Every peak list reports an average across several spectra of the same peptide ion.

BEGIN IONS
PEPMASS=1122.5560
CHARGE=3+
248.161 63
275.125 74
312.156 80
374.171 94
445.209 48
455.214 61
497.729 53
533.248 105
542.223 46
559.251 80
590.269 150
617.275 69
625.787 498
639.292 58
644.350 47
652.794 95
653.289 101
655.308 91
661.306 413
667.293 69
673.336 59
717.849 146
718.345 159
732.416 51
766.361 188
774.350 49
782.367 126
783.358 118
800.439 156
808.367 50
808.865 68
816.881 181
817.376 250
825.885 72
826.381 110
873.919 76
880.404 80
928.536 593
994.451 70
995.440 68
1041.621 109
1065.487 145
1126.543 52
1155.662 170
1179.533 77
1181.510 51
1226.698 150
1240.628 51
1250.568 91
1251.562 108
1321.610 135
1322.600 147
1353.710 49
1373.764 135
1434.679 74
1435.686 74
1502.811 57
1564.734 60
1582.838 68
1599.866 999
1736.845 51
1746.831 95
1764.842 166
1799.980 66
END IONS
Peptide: HHQTYVN(deam)N(deam)AN(deam)AALESLPEFANLPVEELITK (good)
Molecular formula: C150H229N37O51
Theoretical neutral mass: 3364.6463 Da
Intensity explained: 40%
Backbone bonds with an ion: 13 of 29
Protein match: Superoxide dismutase [Mn] (sodA, P00448)
Residues whose order the peaks leave open: Q3-Y5, N7-E14, S15-L16, P23-V24, E25-I28, T29-K30
Fragment annotation: 248.161 is y2, 732.416 is y6, 928.536 is y8, 1041.621 is y9, 1155.662 is y10, 1226.698 is y11, 1373.764 is y12, 1502.811 is y13, 1599.866 is y14, 800.439 is y14 2+, 1799.980 is y16, 275.125 is b2, 667.293 is b5, 766.361 is b6, 1582.838 is y14-NH3, 639.292 is a5, 374.171 is internal PEF, 445.209 is internal PEFA, 455.214 is internal PVEE, 559.251 is internal PEFAN

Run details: The sample originates from Escherichia coli. Fragmented by HCD.